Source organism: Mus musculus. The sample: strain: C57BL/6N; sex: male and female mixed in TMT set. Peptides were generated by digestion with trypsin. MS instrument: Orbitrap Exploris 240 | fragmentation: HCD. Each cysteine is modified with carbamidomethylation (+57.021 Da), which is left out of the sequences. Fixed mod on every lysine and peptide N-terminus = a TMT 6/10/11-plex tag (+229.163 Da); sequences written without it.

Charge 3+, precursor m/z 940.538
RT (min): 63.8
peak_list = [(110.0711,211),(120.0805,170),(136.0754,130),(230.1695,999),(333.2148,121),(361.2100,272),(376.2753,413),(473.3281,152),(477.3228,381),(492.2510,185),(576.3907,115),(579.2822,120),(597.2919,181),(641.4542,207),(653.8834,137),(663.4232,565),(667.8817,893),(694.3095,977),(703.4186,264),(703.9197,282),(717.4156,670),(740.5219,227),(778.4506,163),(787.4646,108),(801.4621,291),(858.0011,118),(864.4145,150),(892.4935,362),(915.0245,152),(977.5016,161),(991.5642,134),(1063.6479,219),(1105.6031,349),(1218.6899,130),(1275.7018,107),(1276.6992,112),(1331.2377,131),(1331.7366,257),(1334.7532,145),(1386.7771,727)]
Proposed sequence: MMSN(+0.98)GILKVPAINVNDSVTK (almost certain)
PTMs: deamidation on N4 | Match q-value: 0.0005 | Neutral mass: 2818.592 Da | Residues whose order the peaks leave open: G5-I6, P10-A11
Ion assignments: 230.1695: tag ion; 694.3095: b4+; 667.8817: b8++; 1386.7771: y11+; 717.4156: b9++; 663.4232: y4+; 376.2753: y1+; 477.3228: y2+; 892.4935: y6+; 1105.6031: y8+; 801.4621: b11++; 361.2100: b1+; 1063.6479: y16++; 641.4542: int(GILK); 492.2510: b2+; 778.4506: y5+; 977.5016: b7+; 915.0245: b13++; 864.4145: b6+; 1334.7532: b8+; 991.5642: y7+; 1218.6899: y9+; 333.2148: a1+; 579.2822: b3+; 858.0011: b12++; 576.3907: y3+